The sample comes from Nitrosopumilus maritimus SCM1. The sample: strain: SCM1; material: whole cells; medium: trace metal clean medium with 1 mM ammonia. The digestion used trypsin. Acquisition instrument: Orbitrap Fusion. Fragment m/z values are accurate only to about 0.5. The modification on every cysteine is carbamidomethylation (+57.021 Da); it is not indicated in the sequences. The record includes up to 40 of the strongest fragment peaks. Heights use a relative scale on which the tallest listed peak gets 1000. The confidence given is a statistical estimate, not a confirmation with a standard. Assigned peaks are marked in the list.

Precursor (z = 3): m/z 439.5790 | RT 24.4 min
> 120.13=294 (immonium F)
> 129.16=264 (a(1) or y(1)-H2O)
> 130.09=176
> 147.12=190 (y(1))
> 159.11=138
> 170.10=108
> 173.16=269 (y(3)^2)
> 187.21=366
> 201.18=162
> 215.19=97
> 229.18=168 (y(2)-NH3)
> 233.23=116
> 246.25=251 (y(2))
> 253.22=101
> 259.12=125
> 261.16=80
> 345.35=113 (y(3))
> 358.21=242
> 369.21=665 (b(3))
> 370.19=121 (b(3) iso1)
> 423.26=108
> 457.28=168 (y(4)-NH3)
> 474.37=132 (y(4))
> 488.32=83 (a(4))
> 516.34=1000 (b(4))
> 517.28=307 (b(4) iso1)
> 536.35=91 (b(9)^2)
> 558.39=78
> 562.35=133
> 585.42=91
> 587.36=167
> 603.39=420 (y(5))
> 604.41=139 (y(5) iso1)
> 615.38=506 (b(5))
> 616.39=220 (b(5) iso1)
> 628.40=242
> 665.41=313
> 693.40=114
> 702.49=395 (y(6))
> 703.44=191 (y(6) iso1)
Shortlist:
- RPDFVVEEVVK (confidence 0.99)
Modified residues: none; Molecular formula: C60H97N15O18; Calculated monoisotopic mass: 1315.7136 Da; Source protein: phenylalanine--tRNA ligase (Nmar_1489, A9A4T1); Residues: 161-171; Neutral mass: 1315.715 Da; Order not fixed by the main ion series: R1-D3